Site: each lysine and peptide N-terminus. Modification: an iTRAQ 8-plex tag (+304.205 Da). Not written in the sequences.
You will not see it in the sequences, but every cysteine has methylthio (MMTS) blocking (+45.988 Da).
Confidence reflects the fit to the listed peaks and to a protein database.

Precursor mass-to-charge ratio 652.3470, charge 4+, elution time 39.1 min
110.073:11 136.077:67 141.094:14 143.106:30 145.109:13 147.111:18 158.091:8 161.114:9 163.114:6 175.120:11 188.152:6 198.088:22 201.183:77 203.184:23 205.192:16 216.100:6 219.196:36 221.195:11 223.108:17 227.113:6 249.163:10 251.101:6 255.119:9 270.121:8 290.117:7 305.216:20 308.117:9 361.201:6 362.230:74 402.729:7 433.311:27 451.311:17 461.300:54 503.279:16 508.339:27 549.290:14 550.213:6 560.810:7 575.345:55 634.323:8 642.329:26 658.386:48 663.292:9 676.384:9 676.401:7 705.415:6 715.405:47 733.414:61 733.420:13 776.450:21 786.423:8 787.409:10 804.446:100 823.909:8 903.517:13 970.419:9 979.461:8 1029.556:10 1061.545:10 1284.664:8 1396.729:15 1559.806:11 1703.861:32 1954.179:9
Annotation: y(1)+ +K at 451.31 | y(2)+ +G at 508.34 | y(6)++ at 503.28 | y(7)++ +D at 560.81 | y(8)++ +Y at 642.33 | y(9)+ +I at 1396.73 | y(10)+ +Y at 1559.81 | y(11)++ +S at 823.91 | y(12)+ +G at 1703.86 | b(1)+ +G at 362.23 | b(2)+ +V at 461.30 | b(3)+ +N at 575.35 | b(4)+ +T at 676.40 | b(5)+ +G at 733.41 | b(6)+ +A at 804.45 | b(7)+ +V at 903.52 | b(4)-H2O+ at 658.39 | b(5)-H2O+ at 715.41 | b(9)-H2O+ at 1029.56 | a(2)+ at 433.31 | a(5)+ at 705.42 | a(6)+ at 776.45 | int SY-CO at 223.11 | int SY at 251.10 | imm. Y at 136.08
Proposed peptide: GVNTGAVGSYIYDRDPEGK (almost certain, 99%)
Mods: only the fixed ones
Calculated mass: 2605.3598 Da
Precursor mass error: -0.3 ppm
Share of listed intensity explained: 60%
Cleavages seen: 15 of 18
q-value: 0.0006
From protein: Cysteine-rich protein 2 (CRIP2, P52943)
Precursor neutral mass: 2605.359 Da
Order taken from the database: R14-E17

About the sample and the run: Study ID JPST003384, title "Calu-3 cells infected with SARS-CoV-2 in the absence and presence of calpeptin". Sample from Homo sapiens. The sample: strain: Calu-3; material: cells. Digestion of the proteins employed trypsin. Spectrometer: TripleTOF 5600.